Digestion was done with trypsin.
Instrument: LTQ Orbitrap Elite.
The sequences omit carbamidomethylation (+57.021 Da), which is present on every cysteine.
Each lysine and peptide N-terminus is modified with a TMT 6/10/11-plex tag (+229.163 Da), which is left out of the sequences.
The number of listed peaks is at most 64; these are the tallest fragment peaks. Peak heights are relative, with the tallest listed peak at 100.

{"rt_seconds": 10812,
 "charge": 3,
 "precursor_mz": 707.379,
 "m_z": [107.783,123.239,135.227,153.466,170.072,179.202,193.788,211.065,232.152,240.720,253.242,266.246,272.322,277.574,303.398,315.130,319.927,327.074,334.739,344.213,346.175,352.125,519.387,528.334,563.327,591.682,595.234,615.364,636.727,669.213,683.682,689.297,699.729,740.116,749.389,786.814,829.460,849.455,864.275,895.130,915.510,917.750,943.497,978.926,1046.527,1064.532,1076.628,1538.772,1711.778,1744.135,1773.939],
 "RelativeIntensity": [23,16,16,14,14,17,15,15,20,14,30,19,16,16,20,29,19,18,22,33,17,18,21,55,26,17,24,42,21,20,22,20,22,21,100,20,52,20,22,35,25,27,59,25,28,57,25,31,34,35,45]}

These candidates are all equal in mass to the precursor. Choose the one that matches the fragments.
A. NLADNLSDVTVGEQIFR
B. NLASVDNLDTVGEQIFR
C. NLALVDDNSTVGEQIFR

Result: B, NLASVDNLDTVGEQIFR. The number of matched b and y ions is 4 for A, 8 for B and 4 for C.

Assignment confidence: 0.99
Assigned peaks:
- 749.39: y6
- 943.50: b7
- 1064.53: y9
- 528.33: b3
- 829.46: b6
- 615.36: b4
- 344.21: b1
- 315.13: int(GEQ)
- 1046.53: y9-H2O
- 563.33: y4
- 915.51: a7